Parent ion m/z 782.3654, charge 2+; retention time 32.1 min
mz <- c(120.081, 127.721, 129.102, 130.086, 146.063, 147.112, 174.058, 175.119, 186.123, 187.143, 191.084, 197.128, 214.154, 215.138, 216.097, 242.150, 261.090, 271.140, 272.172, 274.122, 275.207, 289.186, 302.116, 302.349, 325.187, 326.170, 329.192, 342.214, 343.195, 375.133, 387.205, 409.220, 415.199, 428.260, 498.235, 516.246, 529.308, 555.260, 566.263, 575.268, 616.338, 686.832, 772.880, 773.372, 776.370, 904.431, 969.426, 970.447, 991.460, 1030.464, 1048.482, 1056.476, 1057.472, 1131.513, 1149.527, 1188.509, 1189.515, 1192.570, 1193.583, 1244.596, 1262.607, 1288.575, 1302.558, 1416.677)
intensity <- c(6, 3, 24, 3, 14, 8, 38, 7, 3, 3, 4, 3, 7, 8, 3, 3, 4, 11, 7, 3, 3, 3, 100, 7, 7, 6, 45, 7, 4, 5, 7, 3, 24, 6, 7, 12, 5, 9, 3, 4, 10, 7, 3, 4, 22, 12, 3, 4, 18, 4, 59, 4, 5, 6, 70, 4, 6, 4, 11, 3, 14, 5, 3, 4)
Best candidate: [Acetyl]-MQITGSQC[Carbamidomethyl]STVGPR - confident, 99%
Calculated monoisotopic mass: 1562.7181 Da
Mass error: -1.2 ppm
Matched intensity: 78%
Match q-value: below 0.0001
Neutral mass: 1562.716 Da
Marked peaks:
* 146.063 = a1
* 174.058 = b1
* 175.119 = y1
* 187.143 = internal IT-28
* 197.128 = internal IT-18
* 214.154 = internal QI-28
* 215.138 = internal IT
* 216.097 = internal SQ
* 242.150 = internal QI
* 272.172 = y2
* 274.122 = a2
* 302.116 = b2
* 325.187 = internal QIT-18
* 329.192 = y3
* 343.195 = internal QIT
* 387.205 = a3
* 415.199 = b3
* 428.260 = y4
* 498.235 = b4-18
* 516.246 = b4
* 529.308 = y5
* 555.260 = b5-18
* 566.263 = y11-18^2
* 575.268 = y11^2
* 616.338 = y6
* 686.832 = y13-18^2
* 776.370 = y7
* 904.431 = y8
* 991.460 = y9
* 1030.464 = y10-18
* 1048.482 = y10
* 1131.513 = y11-18
* 1149.527 = y11
* 1244.596 = y12-18
* 1262.607 = y12

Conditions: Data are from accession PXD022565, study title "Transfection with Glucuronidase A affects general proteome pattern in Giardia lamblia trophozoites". Derived from Giardia duodenalis assemblage B. Experimental condition: strain: WBC6; material: trophozoites; genotype: wild type (untransfected); medium: modified TYI-S-33. enzyme=trypsin. Acquired on Q Exactive HF with HCD.